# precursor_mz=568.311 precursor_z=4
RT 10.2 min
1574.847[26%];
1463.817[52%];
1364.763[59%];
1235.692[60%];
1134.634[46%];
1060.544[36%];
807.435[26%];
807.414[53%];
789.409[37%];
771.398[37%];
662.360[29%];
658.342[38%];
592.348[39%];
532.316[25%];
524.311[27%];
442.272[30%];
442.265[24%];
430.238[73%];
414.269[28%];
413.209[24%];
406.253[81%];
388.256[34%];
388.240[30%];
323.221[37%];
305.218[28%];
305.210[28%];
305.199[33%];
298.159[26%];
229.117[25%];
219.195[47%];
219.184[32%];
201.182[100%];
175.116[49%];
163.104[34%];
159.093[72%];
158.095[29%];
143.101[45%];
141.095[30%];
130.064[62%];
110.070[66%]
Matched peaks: 158.095 (y1-17) | 159.093 (imm W) | 175.116 (y1) | 229.117 (int. VE) | 305.210 (tag ion) | 406.253 (b1) | 413.209 (y4-17) | 430.238 (y4) | 524.311 (y7(2+)) | 592.348 (b2) | 789.409 (b4-18) | 807.435 (b4) | 1134.634 (y8) | 1235.692 (y9) | 1364.763 (y10) | 1463.817 (y11) | 1574.847 (y12-17)
Best candidate: [+304.2054]-TWSQVETSGQK[+304.2054]PSAR
Confidence: secure
Calculated monoisotopic mass: 2269.2276 Da
Bonds covered: 9 of 14
Stretches of unproven order: S3-Q4, G9-K11, P12-A14

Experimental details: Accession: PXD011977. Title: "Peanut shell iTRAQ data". The sample was prepared from Arachis hypogaea. Experimental condition: run type: fraction series; material: shell; extract: high-pH reversed-phase peptide fraction; itraq channels: mixed treatment conditions. Peptides were produced with trypsin as the protease. MS used: TripleTOF 5600.